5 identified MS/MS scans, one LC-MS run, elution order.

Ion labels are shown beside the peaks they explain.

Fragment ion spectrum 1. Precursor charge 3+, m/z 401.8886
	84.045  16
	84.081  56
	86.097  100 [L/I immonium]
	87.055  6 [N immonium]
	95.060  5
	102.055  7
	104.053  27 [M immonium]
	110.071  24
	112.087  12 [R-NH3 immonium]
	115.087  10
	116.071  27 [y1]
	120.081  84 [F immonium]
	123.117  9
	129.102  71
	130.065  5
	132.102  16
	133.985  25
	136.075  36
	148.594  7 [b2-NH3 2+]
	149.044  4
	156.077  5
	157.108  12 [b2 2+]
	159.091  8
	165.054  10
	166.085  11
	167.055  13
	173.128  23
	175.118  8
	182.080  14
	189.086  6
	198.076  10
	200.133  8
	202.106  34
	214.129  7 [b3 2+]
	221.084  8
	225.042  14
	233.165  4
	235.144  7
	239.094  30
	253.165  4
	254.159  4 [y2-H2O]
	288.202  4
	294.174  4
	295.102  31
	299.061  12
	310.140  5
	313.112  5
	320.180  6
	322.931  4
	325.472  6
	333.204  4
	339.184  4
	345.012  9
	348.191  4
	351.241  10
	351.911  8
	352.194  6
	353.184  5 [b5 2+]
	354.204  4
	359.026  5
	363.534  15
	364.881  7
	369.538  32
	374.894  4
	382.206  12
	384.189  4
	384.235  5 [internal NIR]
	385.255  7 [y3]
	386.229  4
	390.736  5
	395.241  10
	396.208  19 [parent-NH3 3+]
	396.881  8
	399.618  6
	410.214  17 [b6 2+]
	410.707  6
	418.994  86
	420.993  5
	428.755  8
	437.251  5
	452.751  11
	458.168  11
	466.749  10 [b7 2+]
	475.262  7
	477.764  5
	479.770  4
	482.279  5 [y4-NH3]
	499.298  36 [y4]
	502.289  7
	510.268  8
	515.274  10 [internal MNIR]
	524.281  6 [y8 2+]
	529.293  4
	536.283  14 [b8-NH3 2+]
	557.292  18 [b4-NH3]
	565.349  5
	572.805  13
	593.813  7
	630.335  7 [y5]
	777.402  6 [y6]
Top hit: RRNFMNIRP [0.99]
Calculated mass: 1202.6455 Da
Precursor error: -1.3 ppm
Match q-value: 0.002
Protein match: 2'-5'-oligoadenylate synthase 3 (OAS3, Q9Y6K5)
Residues whose order the peaks leave open: none

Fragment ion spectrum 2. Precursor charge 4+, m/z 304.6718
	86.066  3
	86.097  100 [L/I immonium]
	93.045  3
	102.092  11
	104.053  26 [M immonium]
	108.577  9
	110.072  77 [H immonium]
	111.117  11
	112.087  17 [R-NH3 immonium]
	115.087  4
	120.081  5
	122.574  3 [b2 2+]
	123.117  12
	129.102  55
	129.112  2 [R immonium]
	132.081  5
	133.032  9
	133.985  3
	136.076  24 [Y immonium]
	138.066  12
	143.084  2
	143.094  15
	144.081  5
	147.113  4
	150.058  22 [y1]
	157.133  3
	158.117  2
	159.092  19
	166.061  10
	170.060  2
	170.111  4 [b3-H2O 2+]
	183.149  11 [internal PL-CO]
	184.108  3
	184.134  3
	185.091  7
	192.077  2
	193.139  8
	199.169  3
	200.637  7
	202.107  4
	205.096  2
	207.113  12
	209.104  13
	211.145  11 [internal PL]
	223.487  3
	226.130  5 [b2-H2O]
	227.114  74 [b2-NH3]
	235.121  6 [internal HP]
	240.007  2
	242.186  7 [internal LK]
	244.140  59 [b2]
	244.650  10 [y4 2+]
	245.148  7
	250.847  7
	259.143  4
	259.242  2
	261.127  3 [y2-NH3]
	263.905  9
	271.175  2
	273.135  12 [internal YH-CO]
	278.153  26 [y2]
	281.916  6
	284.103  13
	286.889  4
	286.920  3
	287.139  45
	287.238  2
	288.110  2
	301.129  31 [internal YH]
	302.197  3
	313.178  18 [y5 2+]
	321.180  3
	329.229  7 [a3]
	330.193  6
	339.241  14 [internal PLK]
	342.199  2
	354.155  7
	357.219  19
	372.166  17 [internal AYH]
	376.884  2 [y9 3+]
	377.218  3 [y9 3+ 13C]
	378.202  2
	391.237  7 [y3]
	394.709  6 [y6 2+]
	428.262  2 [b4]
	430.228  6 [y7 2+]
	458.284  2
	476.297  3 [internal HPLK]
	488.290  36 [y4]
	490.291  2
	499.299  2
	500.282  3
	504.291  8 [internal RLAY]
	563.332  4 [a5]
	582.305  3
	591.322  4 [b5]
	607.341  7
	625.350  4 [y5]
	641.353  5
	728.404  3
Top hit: SRLAYHPLKM [0.99]
Calculated mass: 1214.6594 Da
Precursor error: -1.1 ppm
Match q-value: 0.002
Protein match: Protein Niban 2 (NIBAN2, Q96TA1)
Residues whose order the peaks leave open: none

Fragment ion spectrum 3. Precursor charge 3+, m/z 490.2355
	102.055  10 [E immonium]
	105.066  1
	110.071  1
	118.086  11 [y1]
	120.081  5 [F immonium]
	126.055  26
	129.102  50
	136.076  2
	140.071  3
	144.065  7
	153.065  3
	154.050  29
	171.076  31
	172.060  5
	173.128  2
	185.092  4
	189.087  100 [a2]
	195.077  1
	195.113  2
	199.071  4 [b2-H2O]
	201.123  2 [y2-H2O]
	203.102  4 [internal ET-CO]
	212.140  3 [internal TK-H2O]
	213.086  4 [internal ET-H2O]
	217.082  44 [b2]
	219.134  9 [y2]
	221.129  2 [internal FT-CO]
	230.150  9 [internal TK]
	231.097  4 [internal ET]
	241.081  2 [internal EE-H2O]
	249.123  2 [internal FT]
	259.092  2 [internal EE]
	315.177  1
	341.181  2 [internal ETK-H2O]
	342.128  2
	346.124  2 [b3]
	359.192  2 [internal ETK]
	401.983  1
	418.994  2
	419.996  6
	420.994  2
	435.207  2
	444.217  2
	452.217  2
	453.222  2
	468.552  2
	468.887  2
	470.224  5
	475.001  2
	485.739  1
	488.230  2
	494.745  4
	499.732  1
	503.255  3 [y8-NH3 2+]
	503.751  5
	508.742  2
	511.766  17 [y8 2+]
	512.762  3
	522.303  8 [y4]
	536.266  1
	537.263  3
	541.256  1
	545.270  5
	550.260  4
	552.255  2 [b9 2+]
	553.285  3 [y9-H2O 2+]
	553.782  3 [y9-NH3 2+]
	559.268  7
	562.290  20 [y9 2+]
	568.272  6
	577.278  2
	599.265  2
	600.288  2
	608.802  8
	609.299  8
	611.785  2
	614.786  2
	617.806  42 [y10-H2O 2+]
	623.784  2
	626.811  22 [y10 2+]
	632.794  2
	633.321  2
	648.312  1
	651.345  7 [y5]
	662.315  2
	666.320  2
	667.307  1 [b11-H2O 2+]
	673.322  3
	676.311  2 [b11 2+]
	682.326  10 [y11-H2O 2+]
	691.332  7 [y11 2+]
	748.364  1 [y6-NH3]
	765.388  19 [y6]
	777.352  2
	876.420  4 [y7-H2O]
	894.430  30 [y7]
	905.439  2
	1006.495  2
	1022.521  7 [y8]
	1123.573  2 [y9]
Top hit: SEETKENERFTV [0.99]
Calculated mass: 1467.6842 Da
Precursor error: +0.4 ppm
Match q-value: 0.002
Protein match: Complement C3 (C3, Q2UVX4)
Residues whose order the peaks leave open: none

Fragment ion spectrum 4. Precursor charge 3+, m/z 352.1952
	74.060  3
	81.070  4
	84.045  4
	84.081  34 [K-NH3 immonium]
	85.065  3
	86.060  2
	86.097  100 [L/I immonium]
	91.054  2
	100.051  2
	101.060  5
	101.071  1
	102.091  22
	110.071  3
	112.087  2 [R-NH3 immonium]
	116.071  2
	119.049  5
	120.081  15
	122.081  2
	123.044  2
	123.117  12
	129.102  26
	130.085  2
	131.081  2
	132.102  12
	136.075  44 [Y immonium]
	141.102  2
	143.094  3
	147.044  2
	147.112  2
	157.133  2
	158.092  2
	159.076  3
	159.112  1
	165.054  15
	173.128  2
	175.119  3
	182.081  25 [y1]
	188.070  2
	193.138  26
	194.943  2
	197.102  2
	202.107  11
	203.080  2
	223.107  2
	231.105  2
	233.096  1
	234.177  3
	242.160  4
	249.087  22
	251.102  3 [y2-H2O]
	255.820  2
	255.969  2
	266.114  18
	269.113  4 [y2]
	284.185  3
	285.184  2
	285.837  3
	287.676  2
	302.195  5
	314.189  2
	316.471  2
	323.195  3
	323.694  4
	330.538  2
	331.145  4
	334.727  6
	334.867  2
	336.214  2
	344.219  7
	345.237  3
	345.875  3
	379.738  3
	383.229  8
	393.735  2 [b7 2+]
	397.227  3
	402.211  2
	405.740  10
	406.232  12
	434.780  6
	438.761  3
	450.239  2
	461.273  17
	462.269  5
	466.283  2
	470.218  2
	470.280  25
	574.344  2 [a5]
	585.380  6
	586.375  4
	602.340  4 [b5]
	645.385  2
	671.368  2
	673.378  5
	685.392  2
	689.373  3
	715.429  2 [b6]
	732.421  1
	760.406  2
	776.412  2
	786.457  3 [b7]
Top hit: KRMSVLASY [0.90]
Calculated mass: 1053.5641 Da
Precursor error: -0.3 ppm
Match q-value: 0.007
Protein match: Endoplasmic reticulum transmembrane helix translocase (ATP13A1, Q9HD20)
Residues whose order the peaks leave open: K1-V5

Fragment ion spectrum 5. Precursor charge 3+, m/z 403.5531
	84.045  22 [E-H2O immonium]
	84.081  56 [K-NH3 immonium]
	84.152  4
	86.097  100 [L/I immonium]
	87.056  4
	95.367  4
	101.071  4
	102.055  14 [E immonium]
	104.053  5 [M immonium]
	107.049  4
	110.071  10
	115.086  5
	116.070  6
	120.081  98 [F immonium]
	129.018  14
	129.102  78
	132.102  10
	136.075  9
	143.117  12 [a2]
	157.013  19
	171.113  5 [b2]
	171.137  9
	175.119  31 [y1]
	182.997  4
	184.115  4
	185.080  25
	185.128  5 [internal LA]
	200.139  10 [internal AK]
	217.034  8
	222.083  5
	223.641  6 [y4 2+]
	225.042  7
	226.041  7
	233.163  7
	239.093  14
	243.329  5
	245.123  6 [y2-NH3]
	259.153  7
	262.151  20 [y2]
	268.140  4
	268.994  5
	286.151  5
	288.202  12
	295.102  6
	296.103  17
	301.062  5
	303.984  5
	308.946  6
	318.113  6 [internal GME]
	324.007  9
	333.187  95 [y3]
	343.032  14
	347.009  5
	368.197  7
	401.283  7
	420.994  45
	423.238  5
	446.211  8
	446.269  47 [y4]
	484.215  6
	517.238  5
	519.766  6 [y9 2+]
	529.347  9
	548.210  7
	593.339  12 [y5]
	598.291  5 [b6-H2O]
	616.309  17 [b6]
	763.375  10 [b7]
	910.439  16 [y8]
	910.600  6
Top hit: VAKGMEFLASR [0.99]
Calculated mass: 1207.6383 Da
Precursor error: -0.7 ppm
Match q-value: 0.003
Protein match: Vascular endothelial growth factor receptor 2 (KDR, P35968)
Residues whose order the peaks leave open: V1-A2, G4-E6

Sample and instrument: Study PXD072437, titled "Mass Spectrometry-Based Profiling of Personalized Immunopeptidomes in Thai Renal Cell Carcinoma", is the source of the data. This one is from Homo sapiens. Recorded for this sample: material: kidney tumour tissue; clinical group: renal cell carcinoma; extract: HLA class I immunopeptides (W6/32 immunoprecipitation); fraction: 2. Enzyme field: none; sample not digested. The mass spectrometer was Q Exactive HF.